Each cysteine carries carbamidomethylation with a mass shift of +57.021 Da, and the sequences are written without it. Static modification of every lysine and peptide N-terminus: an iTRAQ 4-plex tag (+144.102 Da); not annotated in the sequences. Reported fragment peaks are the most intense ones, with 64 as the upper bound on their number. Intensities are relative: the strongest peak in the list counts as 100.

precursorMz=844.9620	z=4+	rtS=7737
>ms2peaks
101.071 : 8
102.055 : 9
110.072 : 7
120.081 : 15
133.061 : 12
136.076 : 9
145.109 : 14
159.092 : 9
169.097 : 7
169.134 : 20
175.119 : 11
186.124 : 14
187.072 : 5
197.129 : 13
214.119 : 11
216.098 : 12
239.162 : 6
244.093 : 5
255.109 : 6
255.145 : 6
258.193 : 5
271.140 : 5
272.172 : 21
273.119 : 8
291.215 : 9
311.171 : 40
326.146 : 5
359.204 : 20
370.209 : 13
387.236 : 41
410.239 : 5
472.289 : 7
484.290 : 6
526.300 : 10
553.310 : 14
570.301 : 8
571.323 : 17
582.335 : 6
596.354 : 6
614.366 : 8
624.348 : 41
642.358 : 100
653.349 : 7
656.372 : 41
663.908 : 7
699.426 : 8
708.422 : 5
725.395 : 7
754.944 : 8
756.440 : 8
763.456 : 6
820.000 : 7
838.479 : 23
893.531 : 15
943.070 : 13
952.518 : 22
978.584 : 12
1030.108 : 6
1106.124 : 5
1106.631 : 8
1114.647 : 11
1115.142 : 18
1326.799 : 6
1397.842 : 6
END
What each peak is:
* 642.358 = b5
* 656.372 = y6
* 624.348 = b5-H2O
* 387.236 = b2
* 311.171 = internal PVN
* 838.479 = b7
* 952.518 = b8
* 272.172 = y2
* 359.204 = y3
* 169.134 = internal PV-CO
* 1115.142 = y19-H3PO4++ 13C
* 571.323 = b4
* 893.531 = y14-H3PO4++
* 120.081 = imm. F
* 145.109 = intact tag
* 186.124 = internal VN-CO
* 553.310 = b4-H2O
* 943.070 = y15-H3PO4++
* 197.129 = internal PV
* 370.209 = internal VNVG
* 216.098 = internal NT
* 978.584 = y16-H3PO4++
* 1114.647 = y19-H3PO4++
* 175.119 = y1
* 214.119 = internal VN
* 102.055 = imm. E
* 273.119 = internal GNT
* 699.426 = y11-H3PO4++
* 614.366 = a5
* 101.071 = imm. Q
* 169.097 = internal AP
* 820.000 = y13-H3PO4++
* 725.395 = y7-H3PO4
* 663.908 = y10-H3PO4++
* 472.289 = y4
* 1326.799 = y10-H3PO4
* 763.456 = y12-H3PO4++
* 1397.842 = y11-H3PO4
* 255.145 = y2-NH3
* 255.109 = internal GNT-H2O
* 484.290 = b3
* 410.239 = internal PVNV
* 258.193 = b1
* 271.140 = internal NVG
Top candidate: LEPSAPVNVGNTAVFLQAGKKS(+79.97)PSISPR (confidence 99%)
Mods: phosphorylation on S22 | Chemical formula: C139[13C]9H247N39[15N]3O45P | Theoretical neutral mass: 3375.8281 Da | Share of listed intensity explained: 83% | Bonds covered: 12 of 27 | Protein: MICAL-like protein 2 (Micall2, Q3TN34) | Location: 634-661 | Species: Mus musculus | Stretches of unproven order: P6-V7, V9-S22, P23-S24

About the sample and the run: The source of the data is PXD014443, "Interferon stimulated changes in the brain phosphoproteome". The sample material stems from Mus musculus. Sample details: material: primary astrocytes; extract: singly phosphorylated peptides; fraction: 2. Proteolysis was carried out with trypsin. Run on Q Exactive.